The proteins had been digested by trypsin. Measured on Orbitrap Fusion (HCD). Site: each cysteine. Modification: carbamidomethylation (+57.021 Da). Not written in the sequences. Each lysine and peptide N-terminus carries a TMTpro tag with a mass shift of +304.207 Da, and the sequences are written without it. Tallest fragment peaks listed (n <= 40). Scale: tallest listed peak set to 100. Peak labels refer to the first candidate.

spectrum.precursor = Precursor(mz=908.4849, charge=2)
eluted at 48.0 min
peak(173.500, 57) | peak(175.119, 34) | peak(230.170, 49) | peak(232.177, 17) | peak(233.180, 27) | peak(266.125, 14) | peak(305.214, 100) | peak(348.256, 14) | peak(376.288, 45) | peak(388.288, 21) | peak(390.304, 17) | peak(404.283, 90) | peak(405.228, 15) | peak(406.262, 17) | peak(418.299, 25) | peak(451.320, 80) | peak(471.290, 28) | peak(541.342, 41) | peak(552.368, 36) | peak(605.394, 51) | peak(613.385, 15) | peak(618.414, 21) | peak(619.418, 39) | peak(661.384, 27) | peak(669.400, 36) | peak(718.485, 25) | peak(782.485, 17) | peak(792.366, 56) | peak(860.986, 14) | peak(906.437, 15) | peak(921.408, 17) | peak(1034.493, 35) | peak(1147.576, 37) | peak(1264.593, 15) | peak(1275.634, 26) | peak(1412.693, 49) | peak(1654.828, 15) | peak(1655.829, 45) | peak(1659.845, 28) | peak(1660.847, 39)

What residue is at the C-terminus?
Arginine, R.

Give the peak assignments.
{"y1": 175.119, "whole tag": 305.214, "a1": 376.288, "b1": 404.283, "y3": 405.228, "b2": 541.342, "b3": 669.400, "b4": 782.485, "y7": 792.366, "y8": 921.408, "y9": 1034.493, "y10": 1147.576, "y11": 1275.634, "y12": 1412.693}

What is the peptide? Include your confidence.
VHQILEGSNEVMR, probability 0.99

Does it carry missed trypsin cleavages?
No, none.

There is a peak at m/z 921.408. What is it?
Identity of m/z 921.408: y8 - the last 8 residues (EGSNEVMR), charge 1+.

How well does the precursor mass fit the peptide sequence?
The calculated m/z equals 908.4890; accordingly, the error equals -4.5 ppm.